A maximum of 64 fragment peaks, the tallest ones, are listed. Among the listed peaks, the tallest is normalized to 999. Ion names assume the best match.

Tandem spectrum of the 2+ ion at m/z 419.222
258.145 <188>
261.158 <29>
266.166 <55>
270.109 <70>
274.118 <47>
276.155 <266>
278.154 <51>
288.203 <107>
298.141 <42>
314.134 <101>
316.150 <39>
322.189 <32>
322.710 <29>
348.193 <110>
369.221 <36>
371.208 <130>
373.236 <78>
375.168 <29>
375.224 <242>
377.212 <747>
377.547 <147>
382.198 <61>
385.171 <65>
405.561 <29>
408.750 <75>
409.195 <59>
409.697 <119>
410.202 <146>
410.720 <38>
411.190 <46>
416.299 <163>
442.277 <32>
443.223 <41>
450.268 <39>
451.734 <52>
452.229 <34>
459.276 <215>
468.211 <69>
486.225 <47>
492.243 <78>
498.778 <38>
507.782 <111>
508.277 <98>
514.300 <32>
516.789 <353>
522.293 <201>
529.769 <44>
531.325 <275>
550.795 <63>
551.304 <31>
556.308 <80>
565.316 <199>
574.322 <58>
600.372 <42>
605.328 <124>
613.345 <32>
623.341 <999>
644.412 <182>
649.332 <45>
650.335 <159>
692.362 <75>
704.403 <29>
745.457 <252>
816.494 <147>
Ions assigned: y2-H2O (258.145), y2 (276.155), b3-H2O (298.141), b3 (316.150), VTF internal (348.193), y3 (375.224), y4 (522.293), y5-H2O (605.328), y5 (623.341), y6-H2O (704.403)
Potential peptides: {"DVTFVEK": 0.95}
Elemental formula: C38H60N8O13
Backbone bonds with an ion: 4 of 6
Species: Myxococcus xanthus
Observed mass: 836.429 Da
Likely co-fragmented peptide: GAPDTATLDKLR, 3+, precursor 419.90. Ions: y2 (288.203), y3 (416.299), y4 (531.325), y5 (644.412), y6 (745.457), y7 (816.494)

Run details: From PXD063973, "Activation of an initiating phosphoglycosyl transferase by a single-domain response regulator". Species sampled: Myxococcus xanthus DK 1622. Cells grown exponentially in 1% CTT broth; whole-cell SLS lysis, trypsin digest and DIA, or biotin labelling, streptavidin pull-down and on-bead digest with DDA; nanoLC C18, Orbitrap Exploris 480, HCD. Sample details: strain: DK1622 background; material: cells. Proteolytic enzyme: trypsin. Instrument used: Orbitrap Exploris 480. Fragmentation used: HCD.